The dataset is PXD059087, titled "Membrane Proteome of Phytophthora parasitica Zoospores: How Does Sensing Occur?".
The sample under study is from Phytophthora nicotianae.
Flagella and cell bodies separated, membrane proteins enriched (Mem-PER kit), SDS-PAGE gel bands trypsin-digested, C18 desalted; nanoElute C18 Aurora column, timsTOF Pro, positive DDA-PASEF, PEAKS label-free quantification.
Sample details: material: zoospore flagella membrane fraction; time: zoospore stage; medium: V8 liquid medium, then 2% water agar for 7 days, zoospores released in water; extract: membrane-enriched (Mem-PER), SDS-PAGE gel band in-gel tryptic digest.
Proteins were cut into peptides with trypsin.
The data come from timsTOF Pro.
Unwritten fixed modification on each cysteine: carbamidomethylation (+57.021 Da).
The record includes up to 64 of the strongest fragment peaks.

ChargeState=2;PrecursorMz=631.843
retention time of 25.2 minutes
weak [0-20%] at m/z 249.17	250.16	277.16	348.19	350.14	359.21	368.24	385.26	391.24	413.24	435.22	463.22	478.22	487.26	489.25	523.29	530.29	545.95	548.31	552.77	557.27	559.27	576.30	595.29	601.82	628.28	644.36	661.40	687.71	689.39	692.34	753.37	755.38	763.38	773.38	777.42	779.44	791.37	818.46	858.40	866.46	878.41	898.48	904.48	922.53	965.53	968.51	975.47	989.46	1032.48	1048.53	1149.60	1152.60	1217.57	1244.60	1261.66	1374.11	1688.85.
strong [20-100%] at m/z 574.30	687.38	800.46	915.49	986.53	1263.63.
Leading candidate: LYAN(+0.98)LISQPSR - 99%
Modified residues: deamidation on N4
Formula: C56H91N15O18
Theoretical neutral mass: 1261.6667 Da
Explained intensity: 70%
Cleavages seen: 8 of 10
Measured neutral mass: 1261.671 Da
Order taken from the database: P9-R11
Ions assigned:
- b2, 277.16
- b3, 348.19
- YAN(+0.98) internal, 350.14
- a4, 435.22
- b4, 463.22
- y4, 487.26
- a5, 548.31
- y5-NH3, 557.27
- y5, 574.30
- b5, 576.30
- a6, 661.40
- y6, 687.38
- b6, 689.39
- y7, 800.46
- y8-NH3, 898.48
- b8, 904.48
- y8, 915.49
- y9-H2O, 968.51
- y9, 986.53
- y10, 1149.60